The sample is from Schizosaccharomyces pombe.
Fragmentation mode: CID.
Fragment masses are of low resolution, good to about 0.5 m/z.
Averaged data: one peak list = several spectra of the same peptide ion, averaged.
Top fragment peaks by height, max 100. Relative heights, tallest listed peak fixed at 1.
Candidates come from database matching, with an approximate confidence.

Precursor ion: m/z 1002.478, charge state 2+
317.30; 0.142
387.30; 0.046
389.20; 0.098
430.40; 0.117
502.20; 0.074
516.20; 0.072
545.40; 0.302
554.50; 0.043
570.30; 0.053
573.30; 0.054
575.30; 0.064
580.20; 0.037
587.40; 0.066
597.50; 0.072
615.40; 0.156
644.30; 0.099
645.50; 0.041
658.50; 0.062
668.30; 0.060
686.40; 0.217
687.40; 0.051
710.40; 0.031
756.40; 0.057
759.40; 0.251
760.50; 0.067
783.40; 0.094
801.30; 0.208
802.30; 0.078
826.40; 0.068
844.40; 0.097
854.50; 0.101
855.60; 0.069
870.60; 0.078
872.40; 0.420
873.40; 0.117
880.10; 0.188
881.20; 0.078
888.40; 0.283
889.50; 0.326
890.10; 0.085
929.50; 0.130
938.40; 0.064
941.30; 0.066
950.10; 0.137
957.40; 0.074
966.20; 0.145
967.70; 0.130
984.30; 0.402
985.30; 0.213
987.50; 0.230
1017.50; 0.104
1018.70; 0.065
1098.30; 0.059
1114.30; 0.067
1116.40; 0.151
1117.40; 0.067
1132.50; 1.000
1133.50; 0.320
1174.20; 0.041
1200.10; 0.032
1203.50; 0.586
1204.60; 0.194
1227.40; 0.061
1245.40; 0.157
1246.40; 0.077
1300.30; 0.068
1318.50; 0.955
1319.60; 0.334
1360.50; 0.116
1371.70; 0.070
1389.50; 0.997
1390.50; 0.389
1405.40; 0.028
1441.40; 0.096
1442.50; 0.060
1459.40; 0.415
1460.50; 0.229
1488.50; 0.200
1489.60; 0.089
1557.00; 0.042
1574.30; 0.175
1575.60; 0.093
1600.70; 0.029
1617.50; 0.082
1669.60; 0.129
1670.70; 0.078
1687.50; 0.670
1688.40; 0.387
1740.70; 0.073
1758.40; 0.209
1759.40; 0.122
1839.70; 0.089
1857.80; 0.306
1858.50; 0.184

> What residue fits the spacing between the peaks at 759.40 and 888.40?
A residue mass of 129.04, that of glutamate (E), matches the observed gap of 129.00.

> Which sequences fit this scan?
- LIC[+57.0215]EVADADEEDVDIAVK (almost certain)

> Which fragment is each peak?
317.30	y3
387.30	b3
430.40	y4
516.20	b4
545.40	y5
587.40	a5
615.40	b5
644.30	y6
668.30	b6-H2O
686.40	b6
687.40	b6 13C
759.40	y7
760.50	y7 13C
783.40	b7-H2O
801.30	b7
802.30	b7 13C
844.40	a8
854.50	b8-H2O
855.60	b8-H2O 13C
872.40	b8
873.40	b8 13C
888.40	y8
889.50	y16²⁺
987.50	b9
1017.50	y9
1098.30	b10-H2O
1116.40	b10
1117.40	b10 13C
1132.50	y10
1133.50	y10 13C
1203.50	y11
1204.60	y11 13C
1227.40	b11-H2O
1245.40	b11
1246.40	b11 13C
1318.50	y12
1319.60	y12 13C
1360.50	b12
1371.70	y13-H2O
1389.50	y13
1390.50	y13 13C
1441.40	b13-H2O
1442.50	b13-H2O 13C
1459.40	b13
1460.50	b13 13C
1488.50	y14
1489.60	y14 13C
1600.70	y15-NH3
1617.50	y15
1669.60	b15-H2O
1670.70	b15-H2O 13C
1687.50	b15
1688.40	b15 13C
1740.70	b16-H2O
1839.70	b17-H2O
1857.80	b17

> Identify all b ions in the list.
b3, b4, b5, b6, b7, b8, b9, b10, b11, b12, b13, b15 and b17.